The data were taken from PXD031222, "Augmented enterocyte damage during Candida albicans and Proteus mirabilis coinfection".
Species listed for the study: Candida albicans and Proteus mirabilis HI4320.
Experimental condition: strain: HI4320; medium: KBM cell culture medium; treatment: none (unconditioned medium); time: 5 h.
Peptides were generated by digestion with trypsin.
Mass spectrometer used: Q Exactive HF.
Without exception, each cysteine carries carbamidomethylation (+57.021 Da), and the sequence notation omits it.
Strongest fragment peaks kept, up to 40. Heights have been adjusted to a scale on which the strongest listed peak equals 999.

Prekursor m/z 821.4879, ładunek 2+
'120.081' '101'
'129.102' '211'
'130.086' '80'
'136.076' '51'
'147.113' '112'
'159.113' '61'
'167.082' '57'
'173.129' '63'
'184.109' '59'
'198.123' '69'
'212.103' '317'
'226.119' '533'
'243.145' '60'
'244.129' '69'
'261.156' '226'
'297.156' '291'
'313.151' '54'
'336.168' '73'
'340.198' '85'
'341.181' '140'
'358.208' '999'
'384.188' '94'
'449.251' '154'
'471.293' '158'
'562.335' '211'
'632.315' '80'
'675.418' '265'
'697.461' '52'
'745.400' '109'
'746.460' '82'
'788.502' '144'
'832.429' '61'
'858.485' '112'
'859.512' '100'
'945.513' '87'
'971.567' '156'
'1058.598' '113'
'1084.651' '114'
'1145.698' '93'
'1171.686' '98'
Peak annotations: 129.102: y(1)-H2O, 130.086: y(1)-NH3, 147.113: y(1), 173.129: a(2), 243.145: y(2)-H2O, 244.129: y(2)-NH3, 261.156: y(2), 297.156: internal-PQA, 313.151: internal-SPQ, 336.168: internal-PTH, 340.198: y(3)-H2O, 341.181: y(3)-NH3, 358.208: y(3), 384.188: internal-SPQA, 449.251: internal-PTHI, 471.293: y(4), 562.335: internal-PTHIL, 632.315: internal-PQAPTH, 675.418: internal-PTHILI, 697.461: y(6), 832.429: b(8), 945.513: b(9), 1058.598: b(10), 1145.698: y(10), 1171.686: b(11)
Proposed peptides:
* ISPQAPTHILIIPNK (99%)
Molecular formula: C76H128N20O20
Error: -0.1 ppm
Bonds covered: 8 of 14
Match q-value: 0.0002
Source protein: Nucleotide-binding protein (PMI0869, B4EVE3)
Taxon: Proteus mirabilis
Precursor neutral mass: 1640.961 Da
Specificity: one end was not made by the enzyme
Order taken from the database: I1-A5, P6-H8